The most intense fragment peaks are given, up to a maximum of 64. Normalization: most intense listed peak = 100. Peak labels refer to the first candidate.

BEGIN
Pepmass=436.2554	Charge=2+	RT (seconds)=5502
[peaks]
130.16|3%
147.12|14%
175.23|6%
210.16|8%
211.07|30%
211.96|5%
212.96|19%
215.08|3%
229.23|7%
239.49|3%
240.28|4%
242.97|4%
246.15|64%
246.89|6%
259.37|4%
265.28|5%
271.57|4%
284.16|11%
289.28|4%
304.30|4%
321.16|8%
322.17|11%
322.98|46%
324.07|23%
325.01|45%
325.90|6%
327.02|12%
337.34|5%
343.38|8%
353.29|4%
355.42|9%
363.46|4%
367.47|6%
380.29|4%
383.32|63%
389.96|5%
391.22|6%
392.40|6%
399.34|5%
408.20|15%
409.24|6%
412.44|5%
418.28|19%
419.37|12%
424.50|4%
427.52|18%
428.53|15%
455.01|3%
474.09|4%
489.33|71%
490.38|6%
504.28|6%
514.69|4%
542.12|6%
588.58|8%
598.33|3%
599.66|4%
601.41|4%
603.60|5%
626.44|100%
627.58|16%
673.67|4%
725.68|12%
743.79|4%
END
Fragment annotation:
y1 147.12
y2 246.15
y4 489.33
b3 284.16
b4 383.32
b6 626.44
y1-NH3 130.16
y2-NH3 229.23
precursor-H2O^2 427.52
y4 M+1 490.38
b6 M+1 627.58
Peptide call: LGLVGWVQ
Certainty: 0.90
Modified residues: none | Calculated mass: 870.4963 Da | Precursor error: -0.1 ppm | Backbone bonds with an ion: 4 of 7 | Protein's organism: Homo sapiens | Precursor neutral mass: 870.496 Da

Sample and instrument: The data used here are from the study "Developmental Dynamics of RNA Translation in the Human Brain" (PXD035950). The sample was prepared from Homo sapiens. Experimental condition: material: neurons. Protease for the digest: trypsin. Instrument: LTQ Orbitrap Velos (fragmentation by CID). Fragment tolerance: 0.5 m/z.